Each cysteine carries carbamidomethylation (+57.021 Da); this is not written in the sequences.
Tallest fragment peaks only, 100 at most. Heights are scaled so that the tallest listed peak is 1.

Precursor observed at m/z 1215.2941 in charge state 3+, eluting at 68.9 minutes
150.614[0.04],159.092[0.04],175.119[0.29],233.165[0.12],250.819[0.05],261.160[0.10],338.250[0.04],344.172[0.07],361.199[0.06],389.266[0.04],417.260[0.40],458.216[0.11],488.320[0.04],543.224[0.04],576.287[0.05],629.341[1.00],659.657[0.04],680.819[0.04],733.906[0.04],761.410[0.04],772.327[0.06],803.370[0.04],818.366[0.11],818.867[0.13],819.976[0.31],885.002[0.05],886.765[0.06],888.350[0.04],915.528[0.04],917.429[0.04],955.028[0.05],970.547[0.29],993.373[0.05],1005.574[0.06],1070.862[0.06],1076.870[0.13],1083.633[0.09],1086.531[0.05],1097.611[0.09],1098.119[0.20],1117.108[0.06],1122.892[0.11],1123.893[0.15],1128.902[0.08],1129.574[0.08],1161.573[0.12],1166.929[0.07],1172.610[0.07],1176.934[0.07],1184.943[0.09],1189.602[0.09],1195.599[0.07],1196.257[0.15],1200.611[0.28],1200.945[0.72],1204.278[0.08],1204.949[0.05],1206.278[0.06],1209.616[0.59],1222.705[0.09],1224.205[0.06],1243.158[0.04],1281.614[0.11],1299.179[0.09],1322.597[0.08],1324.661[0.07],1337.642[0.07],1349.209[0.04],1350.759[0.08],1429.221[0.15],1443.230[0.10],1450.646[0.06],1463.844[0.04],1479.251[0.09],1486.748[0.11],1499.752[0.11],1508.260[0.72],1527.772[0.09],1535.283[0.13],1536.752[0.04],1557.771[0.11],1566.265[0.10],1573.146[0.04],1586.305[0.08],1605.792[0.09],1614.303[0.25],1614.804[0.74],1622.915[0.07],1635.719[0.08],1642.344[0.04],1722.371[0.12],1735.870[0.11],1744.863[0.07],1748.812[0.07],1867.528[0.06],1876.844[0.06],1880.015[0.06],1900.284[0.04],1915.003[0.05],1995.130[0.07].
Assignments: 175.12: y1 +R; 361.20: y2 +W; 576.29: y4 +TN; 970.55: y8; 1083.63: y9 +L; 819.98: y14^2+; 1097.61: y19^2+; 1349.21: y23^2+; 1429.22: y24^2+ +C; 1508.26: y26^2+ +GT; 1614.30: y28^2+ +PD; 261.16: b2 +FL; 417.26: b3 +R; 629.34: b5 +PD; 1161.57: b10; 1450.65: b12 +CE; 1635.72: b14 +NA; 818.37: b14^2+; 1748.81: b15 +L; 1642.34: b29^2+; 344.17: y2-NH3; 458.22: y3-NH3; 1222.71: y10-NH3; 1350.76: y11-NH3; 1463.84: y12-NH3; 1499.75: y26-NH3^2+; 1605.79: y28-NH3^2+; 233.17: a2; 389.27: a3; 1209.62: parent-NH3^3+; 159.09: Imm-W; 818.87: b14^2+ isotope; 1098.12: y19^2+ isotope; 1614.80: y28^2+ isotope
Best candidate: FLRPDGTCTLCENALQEGTLQRLPLALTNWR
Match confidence: 0.99
Theoretical neutral mass: 3642.8399 Da
Intensity explained: 55%
Taxon: Homo sapiens

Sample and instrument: The material is from Homo sapiens. Conditions of this sample: clinical group: histologically normal; time: adult; material: natural killer cells; extract: basic reversed-phase peptide fractionation; method: basic reversed-phase fractionation, LTQ Orbitrap Elite; fraction: 04. The protease used was trypsin. Fragmentation by HCD.